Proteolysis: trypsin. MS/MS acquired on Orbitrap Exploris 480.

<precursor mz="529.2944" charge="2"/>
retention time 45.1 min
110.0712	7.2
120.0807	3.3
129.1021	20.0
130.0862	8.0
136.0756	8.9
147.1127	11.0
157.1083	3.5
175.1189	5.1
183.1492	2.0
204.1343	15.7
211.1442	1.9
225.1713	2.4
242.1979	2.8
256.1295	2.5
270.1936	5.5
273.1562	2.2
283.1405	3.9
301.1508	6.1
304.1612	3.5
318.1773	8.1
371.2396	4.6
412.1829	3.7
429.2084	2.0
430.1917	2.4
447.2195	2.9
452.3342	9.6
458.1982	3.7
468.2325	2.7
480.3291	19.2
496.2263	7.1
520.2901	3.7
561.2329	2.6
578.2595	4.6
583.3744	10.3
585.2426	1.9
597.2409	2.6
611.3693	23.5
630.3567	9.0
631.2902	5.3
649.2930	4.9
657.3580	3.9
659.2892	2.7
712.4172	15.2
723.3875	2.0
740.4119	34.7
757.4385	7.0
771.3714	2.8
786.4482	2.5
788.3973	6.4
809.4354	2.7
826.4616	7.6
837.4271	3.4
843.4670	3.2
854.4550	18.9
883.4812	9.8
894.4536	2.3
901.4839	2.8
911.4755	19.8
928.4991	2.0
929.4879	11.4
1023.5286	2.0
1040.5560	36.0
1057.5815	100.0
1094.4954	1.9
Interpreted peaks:
1057.5815 → parent
740.4119 → b6
611.3693 → b5
129.1021 → y1-H2O
911.4755 → b8
480.3291 → b4
854.4550 → b7
204.1343 → y2
712.4172 → a6
147.1127 → y1
583.3744 → a5
883.4812 → a8
452.3342 → a4
318.1773 → y3
130.0862 → y1-NH3
826.4616 → a7
788.3973 → y7
301.1508 → y3-NH3
270.1936 → b2
578.2595 → y5
520.2901 → parent-H2O^2
837.4271 → b7-NH3
447.2195 → y4
901.4839 → y8
771.3714 → y7-NH3
242.1979 → a2
561.2329 → y5-NH3
430.1917 → y4-NH3
894.4536 → b8-NH3
429.2084 → y4-H2O
723.3875 → b6-NH3
183.1492 → internal LP-CO
211.1442 → internal LP
Possible sequences:
- RLPIMENGK	confident
Theoretical neutral mass: 1056.5750 Da; Precursor error: -0.7 ppm; Matched intensity: 70%; Bond coverage: 7 of 8; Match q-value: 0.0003; Measured neutral mass: 1056.574 Da; Order not fixed by the main ion series: P3-I4